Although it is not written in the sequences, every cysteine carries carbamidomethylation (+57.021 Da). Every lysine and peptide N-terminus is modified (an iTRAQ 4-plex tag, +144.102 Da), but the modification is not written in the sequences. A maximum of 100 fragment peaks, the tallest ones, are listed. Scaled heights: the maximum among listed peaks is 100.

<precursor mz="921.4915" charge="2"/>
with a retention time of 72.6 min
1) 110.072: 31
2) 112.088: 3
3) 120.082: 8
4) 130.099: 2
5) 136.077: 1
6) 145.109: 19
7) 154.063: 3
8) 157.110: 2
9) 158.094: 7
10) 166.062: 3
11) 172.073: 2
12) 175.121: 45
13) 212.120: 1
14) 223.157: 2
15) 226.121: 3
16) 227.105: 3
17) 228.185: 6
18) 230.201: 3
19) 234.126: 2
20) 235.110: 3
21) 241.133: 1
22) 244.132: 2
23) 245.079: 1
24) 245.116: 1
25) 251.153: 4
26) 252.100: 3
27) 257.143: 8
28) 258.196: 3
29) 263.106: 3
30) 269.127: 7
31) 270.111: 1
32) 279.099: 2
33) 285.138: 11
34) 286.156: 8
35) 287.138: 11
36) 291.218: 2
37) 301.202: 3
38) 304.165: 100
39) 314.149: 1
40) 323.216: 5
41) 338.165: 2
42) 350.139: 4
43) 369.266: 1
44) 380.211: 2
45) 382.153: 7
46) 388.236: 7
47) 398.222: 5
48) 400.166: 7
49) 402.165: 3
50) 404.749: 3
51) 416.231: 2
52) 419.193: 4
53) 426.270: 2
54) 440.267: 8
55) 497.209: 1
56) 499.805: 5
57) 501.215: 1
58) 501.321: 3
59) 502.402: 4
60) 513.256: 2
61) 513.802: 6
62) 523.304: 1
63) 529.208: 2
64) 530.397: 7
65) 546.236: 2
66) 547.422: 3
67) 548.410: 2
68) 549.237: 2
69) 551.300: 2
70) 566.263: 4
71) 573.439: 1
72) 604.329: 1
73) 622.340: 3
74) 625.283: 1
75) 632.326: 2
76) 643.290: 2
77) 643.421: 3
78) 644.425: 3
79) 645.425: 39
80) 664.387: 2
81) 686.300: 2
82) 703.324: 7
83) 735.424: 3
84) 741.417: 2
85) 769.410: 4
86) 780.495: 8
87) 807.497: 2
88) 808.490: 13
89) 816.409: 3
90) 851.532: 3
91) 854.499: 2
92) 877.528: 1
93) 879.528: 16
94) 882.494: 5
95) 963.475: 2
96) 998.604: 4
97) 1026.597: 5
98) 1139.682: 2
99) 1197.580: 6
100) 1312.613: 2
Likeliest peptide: LKDYAFIHFDER
Probability: 99%
Elemental formula: C81[13C]6H128N20[15N]2O22; Calculated monoisotopic mass: 1840.9716 Da; Matched intensity: 78%; Backbone bonds with an ion: 11 of 11; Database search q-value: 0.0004; Protein: Heterogeneous nuclear ribonucleoprotein Q (SYNCRIP, O60506); Organism: Homo sapiens; Measured neutral mass: 1840.968 Da; Residues the ladder does not order: none
Assigned peaks: 110.072 imm. H, 112.088 imm. R-NH3, 120.082 imm. F, 136.077 imm. Y, 145.109 cleaved tag, 157.110 y1-H2O, 158.094 y1-NH3, 175.121 y1, 223.157 int(IH-CO), 230.201 a1, 235.110 int(YA), 245.079 int(DE), 251.153 int(IH), 257.143 int(HF-CO), 258.196 b1, 263.106 int(FD), 279.099 int(DY), 285.138 int(HF), 286.156 y2-H2O, 287.138 y2-NH3, 304.165 y2, 350.139 int(DYA), 388.236 int(KD), 398.222 int(FIH), 400.166 int(HFD), 402.165 y3-NH3, 419.193 y3, 497.209 int(DYAF), 502.402 a2, 513.256 int(IHFD), 513.802 b6^2, 529.208 int(HFDE), 530.397 b2, 549.237 y4-NH3, 551.300 int(KDY), 566.263 y4, 622.340 int(KDYA), 645.425 b3, 686.300 y5-NH3, 703.324 y5, 780.495 a4, 808.490 b4, 816.409 y6, 851.532 a5, 879.528 b5, 963.475 y7, 998.604 a6, 1026.597 b6, 1139.682 b7, 1197.580 y9, 1312.613 y10

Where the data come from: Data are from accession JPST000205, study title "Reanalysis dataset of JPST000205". In terms of species, the sample is from Homo sapiens. Sample details: strain: HCT116; material: cells; health: colorectal cancer; itraq mix: metastatic clone (116, 117) vs non-metastatic parent clone (114, 115). Cleaved with trypsin. Data acquired on LTQ Orbitrap Velos.